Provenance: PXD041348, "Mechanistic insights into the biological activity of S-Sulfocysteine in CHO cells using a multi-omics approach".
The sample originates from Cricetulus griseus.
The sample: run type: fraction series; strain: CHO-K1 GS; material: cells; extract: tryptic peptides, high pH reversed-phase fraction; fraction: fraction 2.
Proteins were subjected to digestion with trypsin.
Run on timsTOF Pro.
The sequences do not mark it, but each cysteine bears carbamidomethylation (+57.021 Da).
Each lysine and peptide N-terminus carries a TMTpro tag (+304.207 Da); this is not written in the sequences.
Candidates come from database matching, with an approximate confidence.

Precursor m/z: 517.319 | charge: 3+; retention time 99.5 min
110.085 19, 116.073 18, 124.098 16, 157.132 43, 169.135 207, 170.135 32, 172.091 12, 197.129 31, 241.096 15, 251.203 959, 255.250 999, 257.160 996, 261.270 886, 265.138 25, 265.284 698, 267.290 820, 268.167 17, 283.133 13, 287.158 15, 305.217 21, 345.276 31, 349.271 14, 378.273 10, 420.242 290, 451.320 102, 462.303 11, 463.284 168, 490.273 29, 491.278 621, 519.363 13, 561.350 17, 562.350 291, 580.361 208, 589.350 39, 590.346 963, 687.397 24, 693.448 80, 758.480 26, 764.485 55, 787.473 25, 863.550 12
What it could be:
#1 DAVPVAIEK, 99%
Elemental formula: C58[13C]14H122N12[15N]4O20
Backbone bonds with an ion: 8 of 8
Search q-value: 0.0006
Protein: Carboxylic ester hydrolase (LOC100769145, A0A9J7FJ68)
Taxon: Cricetulus griseus
Neutral mass: 1548.935 Da
Specificity: one end was not made by the enzyme
Order not fixed by the main ion series: none
Peak annotations: 268.167: AVP internal; 420.242: b1; 451.320: y1; 463.284: a2; 491.278: b2; 562.350: a3; 580.361: y2; 590.346: b3; 687.397: b4; 693.448: y3; 764.485: y4; 863.550: y5